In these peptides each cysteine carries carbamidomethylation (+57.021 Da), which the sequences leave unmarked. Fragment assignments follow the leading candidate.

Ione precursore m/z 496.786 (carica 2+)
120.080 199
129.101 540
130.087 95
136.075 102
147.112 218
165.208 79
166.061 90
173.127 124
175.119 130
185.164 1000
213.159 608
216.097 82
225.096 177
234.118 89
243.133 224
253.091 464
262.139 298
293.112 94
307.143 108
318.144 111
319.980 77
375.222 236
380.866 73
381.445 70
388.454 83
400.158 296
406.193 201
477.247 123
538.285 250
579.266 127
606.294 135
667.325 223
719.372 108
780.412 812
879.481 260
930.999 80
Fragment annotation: 147.11 -> y1, 262.14 -> y2, 375.22 -> y3, 538.29 -> y4, 667.33 -> y5, 780.41 -> y6, 879.48 -> y7, 213.16 -> b2, 129.10 -> y1-H2O, 130.09 -> y1-NH3, 185.16 -> a2, 243.13 -> internal-IE, 293.11 -> internal-EY, 406.19 -> internal-IEY, 136.08 -> Y immonium
Match: IVIEYIDK (prob. 99%)
Modified residues: none | Theoretical neutral mass: 991.5590 Da | Matched intensity: 65% | Bond coverage: 7 of 7 | From protein: Protein lin-25 (lin-25, Q10573) | Position in protein: 12-19 | Organism: Caenorhabditis elegans | Measured neutral mass: 991.557 Da | Order not shown by the fragments: none

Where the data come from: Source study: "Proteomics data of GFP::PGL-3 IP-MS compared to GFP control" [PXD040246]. organism=Caenorhabditis elegans. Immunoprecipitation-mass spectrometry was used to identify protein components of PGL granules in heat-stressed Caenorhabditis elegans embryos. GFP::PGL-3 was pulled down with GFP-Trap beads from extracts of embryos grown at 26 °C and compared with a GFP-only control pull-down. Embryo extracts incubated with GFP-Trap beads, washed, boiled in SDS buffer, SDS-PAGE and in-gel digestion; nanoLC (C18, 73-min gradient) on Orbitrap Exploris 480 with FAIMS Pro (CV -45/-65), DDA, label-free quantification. Recorded for this sample: material: embryos; treatment: heat stress (26 °C); extract: GFP-Trap immunoprecipitation. Proteolytic enzyme: trypsin. Instrument: Orbitrap Exploris 480, HCD.